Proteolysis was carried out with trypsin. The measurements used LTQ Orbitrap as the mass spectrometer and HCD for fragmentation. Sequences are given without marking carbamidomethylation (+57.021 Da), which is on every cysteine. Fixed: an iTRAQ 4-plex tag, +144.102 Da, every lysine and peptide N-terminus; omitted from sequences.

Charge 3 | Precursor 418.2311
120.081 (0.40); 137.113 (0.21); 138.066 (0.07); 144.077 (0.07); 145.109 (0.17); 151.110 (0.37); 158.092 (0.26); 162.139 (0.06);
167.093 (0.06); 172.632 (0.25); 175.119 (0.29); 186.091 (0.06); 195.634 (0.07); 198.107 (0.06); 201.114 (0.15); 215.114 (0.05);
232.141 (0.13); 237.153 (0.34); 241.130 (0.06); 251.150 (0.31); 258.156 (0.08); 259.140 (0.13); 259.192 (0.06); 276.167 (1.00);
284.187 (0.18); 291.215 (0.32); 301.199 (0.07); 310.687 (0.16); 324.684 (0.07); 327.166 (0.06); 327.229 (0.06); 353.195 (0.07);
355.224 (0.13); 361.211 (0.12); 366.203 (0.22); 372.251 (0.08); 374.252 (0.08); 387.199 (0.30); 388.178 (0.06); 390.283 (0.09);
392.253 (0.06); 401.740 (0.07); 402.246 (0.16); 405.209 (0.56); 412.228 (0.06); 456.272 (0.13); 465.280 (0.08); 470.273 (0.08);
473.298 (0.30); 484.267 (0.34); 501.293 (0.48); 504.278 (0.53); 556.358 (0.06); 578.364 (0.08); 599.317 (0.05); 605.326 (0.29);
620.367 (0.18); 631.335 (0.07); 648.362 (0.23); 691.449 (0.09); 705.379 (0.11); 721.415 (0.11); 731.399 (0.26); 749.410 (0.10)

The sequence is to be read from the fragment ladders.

The precursor sits at m/z 418.2311 with charge 3+, so the neutral mass is 1251.671 Da.

y ions read from the C-terminal end; the starting point is water plus a proton (19.018):
y1 175.119: +156.101 = R
y2 276.167: +101.048 = T
y3 405.209: +129.042 = E
y4 504.278: +99.069 = V
y5 605.326: +101.048 = T
What remains between the final y ion and the whole peptide (MH+)? 647.35 = a gap (residues unknown)

Take a proton (1.007) as the start and read the b series from the N-terminus:
b2 372.251: +371.244 = a gap (could be A + R, or L/I + N, or Q + V, after taking off the terminal +144.10, in either order)
b3 501.293: +129.042 = E
b4 648.362: +147.069 = F
b5 749.410: +101.048 = T

That gives <gap 371.244>EFTVETR; these steps do not settle the rest.

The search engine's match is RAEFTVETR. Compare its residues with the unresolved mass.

371.244 Da is [iTRAQ4plex]-RA, whose residues add up to 371.240.
The peptide's calculated mass is 1251.669 Da.

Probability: 99%
Peak labels: immonium F at 120.081, whole tag at 145.109, b1++ at 151.110, y1-NH3+ at 158.092, y1+ at 175.119, b3++ at 251.150, y2-H2O+ at 258.156, y2-NH3+ at 259.140, y2+ at 276.167, b4++ at 324.684, b2-NH3+ at 355.224, b5-H2O++ at 366.203, b2+ at 372.251, y3-H2O+ at 387.199, y3-NH3+ at 388.178, y3+ at 405.209, precursor-H2O+++ at 412.228, a3+ at 473.298, b3-NH3+ at 484.267, b3+ at 501.293, y4+ at 504.278, y5+ at 605.326, a4+ at 620.367, b4-NH3+ at 631.335, b4+ at 648.362, a5+ at 721.415, b5-H2O+ at 731.399, b5+ at 749.410